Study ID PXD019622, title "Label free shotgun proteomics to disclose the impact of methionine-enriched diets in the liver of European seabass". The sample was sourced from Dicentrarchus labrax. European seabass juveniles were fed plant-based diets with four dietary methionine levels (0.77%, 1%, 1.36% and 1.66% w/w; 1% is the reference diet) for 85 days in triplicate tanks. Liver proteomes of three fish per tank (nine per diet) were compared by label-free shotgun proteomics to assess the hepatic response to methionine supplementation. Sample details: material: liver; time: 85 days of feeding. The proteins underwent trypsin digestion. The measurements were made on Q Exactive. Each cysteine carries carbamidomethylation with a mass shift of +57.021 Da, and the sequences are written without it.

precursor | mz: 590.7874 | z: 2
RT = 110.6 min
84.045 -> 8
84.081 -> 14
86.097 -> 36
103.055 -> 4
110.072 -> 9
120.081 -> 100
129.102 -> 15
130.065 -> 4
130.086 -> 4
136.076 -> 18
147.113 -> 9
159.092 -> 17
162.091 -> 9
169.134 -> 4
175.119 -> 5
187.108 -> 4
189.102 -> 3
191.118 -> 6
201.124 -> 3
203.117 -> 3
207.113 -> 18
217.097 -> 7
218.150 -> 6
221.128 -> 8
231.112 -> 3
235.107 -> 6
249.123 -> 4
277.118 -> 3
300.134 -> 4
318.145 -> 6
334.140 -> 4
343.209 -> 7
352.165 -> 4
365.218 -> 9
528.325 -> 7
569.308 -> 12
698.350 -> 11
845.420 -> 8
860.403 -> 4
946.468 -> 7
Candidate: FSTFEGFFAK
Probability: 99%
Competing matches: none in contention
Modified residues: none; Chemical formula: C59H77N11O15; Calculated monoisotopic mass: 1179.5601 Da; Order not fixed by the main ion series: F1-S2, G6-F7
Fragment assignments: F immonium (120.081), a2 (207.113), y1-18 (129.102), K-17 immonium (84.081), y5 (569.308), y6 (698.350), y3 (365.218), y1 (147.113), internal-TF-28 (221.128), E-18 immonium (84.045), y7 (845.420), b2-18 (217.097), y8 (946.468), b3-18 (318.145), y2 (218.150), b2 (235.107), y1-17 (130.086), internal-TF (249.123), internal-FEG (334.140), internal-GFF (352.165), internal-FE (277.118), y2-17 (201.124), internal-TF-18 (231.112)